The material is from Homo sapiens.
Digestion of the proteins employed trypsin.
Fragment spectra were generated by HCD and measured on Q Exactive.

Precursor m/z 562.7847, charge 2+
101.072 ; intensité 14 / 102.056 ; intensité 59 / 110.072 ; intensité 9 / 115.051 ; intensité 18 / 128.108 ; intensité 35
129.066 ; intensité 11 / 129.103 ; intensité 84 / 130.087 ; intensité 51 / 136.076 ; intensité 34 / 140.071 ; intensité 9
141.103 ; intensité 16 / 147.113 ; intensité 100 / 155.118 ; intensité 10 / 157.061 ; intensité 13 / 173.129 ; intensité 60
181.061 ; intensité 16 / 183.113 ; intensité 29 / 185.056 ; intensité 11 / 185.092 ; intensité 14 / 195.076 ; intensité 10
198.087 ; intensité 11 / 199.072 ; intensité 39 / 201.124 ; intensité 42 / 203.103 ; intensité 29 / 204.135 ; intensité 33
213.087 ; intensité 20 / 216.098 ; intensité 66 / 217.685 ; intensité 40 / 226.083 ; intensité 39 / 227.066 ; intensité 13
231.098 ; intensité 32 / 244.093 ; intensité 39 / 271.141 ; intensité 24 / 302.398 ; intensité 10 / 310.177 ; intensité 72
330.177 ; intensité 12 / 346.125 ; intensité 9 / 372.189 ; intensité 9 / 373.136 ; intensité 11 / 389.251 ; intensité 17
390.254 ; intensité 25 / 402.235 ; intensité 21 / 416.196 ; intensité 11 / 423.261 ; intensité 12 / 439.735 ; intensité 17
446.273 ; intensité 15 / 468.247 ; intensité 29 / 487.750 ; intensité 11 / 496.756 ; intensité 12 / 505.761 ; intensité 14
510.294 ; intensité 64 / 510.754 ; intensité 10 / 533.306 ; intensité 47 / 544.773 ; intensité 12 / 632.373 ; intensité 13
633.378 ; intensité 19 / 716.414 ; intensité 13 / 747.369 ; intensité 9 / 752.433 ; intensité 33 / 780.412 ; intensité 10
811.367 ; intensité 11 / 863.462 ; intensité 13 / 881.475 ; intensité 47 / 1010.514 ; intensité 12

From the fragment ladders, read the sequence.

Charge 2+ and m/z 562.7847 put the neutral mass of the precursor at 1123.555 Da.

Start at 19.018 (water plus a proton) and follow the y series from the C-terminus:
y1 147.113: +128.095 = K
y2 310.177: +163.064 = Y
y3 423.261: +113.084 = L/I
y4 510.294: +87.033 = S
y(n) 752.433: +242.139 = a gap, perhaps E + L/I, or K + N
y(n) 881.475: +129.042 = E
y(n) 1010.514: +129.039 = E
The last y ion falls 114.05 short of MH+, which corresponds to N

The b series is read from the N-terminus and starts from a proton (1.007):
b2 244.093: +243.086 = a gap, perhaps D + Q, or E + N, or G + W
b3 373.136: +129.043 = E

So far the sequence reads NEE<242.139>SLYK, with masses in place of the unread parts. Leu and Ile weigh the same, so both are written L.

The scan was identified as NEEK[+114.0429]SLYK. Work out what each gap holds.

K[+114.0429] weighs 242.138, for the gap of 242.139.
The whole peptide comes to 1123.551 Da, against 1123.555 measured.

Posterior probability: 99%
Fragment ions: y1 at 147.113, y1-H2O at 129.103, y2 at 310.177, a2 at 216.098, y4 at 510.294, imm(E) at 102.056, y1-NH3 at 130.087, y6 at 881.475, b2 at 244.093, b2-H2O at 226.083, imm(Y) at 136.076, y5 at 752.433, y7^2 at 505.761, b2-NH3 at 227.066, y6-H2O at 863.462, y3 at 423.261, y7-H2O^2 at 496.756, y7 at 1010.514, b3 at 373.136